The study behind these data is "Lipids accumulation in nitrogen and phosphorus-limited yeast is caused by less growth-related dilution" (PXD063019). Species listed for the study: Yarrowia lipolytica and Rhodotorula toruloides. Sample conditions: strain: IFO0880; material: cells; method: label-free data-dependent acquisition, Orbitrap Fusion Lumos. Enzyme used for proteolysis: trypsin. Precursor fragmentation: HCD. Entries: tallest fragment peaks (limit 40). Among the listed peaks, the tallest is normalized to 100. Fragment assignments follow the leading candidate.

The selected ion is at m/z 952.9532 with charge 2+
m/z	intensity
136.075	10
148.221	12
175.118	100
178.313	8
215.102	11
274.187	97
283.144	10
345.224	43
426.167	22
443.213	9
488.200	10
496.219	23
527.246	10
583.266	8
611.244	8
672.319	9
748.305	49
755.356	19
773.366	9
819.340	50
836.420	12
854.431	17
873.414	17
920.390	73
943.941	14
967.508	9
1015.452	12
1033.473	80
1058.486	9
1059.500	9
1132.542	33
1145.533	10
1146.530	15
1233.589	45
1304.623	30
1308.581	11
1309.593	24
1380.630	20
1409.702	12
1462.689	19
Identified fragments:
175.12	y1
215.10	b2
274.19	y2
345.22	y3
443.21	b4
496.22	y4
583.27	b6-H2O
611.24	y5
672.32	b7
748.31	y6
755.36	b8-H2O
773.37	b8
819.34	y7
854.43	b9-H2O
920.39	y8
943.94	p-H2O++
967.51	b10-H2O
1015.45	y9-H2O
1033.47	y9
1132.54	y10
1233.59	y11
1304.62	y12
1462.69	y14
Sequences that fit:
#1 VDIDGTATVLTAHDC[Trioxidation]AVR - strong
Elemental formula: C77H129N23O31S
Theoretical neutral mass: 1903.8946 Da
Precursor mass error: -1.4 ppm
Intensity explained: 78%
Bonds covered: 14 of 17
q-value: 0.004
Order not shown by the fragments: V1-D2, I3-D4, G5-T6